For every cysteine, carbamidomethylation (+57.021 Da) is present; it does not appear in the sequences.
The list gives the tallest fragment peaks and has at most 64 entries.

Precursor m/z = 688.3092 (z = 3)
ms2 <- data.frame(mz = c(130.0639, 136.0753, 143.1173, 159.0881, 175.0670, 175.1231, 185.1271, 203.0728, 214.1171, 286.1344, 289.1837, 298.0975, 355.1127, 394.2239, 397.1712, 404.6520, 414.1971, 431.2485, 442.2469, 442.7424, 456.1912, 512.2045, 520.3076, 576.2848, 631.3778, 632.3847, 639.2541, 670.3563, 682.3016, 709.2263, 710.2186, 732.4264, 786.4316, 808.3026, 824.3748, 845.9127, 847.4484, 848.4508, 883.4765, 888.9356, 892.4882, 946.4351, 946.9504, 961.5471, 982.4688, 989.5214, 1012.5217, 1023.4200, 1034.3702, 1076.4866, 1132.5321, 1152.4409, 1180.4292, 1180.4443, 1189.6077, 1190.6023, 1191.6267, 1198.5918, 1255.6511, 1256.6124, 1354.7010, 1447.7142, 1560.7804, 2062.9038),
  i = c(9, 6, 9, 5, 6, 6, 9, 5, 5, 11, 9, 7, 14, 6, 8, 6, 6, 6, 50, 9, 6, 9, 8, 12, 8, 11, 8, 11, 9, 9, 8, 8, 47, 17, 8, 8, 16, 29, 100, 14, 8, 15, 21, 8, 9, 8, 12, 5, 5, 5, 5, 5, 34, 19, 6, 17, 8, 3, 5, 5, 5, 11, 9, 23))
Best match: NCHCHVGWEPPLCLQR
How sure: strong
PTMs: only the fixed ones
Formula: C87H131N29O24S3
Calculated mass: 2061.9084 Da
Bonds covered: 7 of 15
Order not shown by the fragments: N1-H5, P11-L12, C13-R16
Labelled peaks: int CH = 298.0975; b(5)++ = 355.1127; b(6)++ = 404.6520; y(7)++ = 442.2469; y(4) = 576.2848; b(10)++ = 639.2541; precursor-H2O+++ = 682.3016; b(5) = 709.2263; y(6) = 786.4316; b(6) = 808.3026; y(7) = 883.4765; y(8) = 1012.5217; b(8)-NH3 = 1034.3702; a(9) = 1152.4409; b(9) = 1180.4443; y(9) = 1198.5918; y(11) = 1354.7010; precursor = 2062.9038

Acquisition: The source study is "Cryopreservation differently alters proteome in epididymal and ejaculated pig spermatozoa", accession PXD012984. Origin (species): Sus scrofa domesticus. Enzyme used for proteolysis: trypsin. For these measurements the instrument was TripleTOF 5600.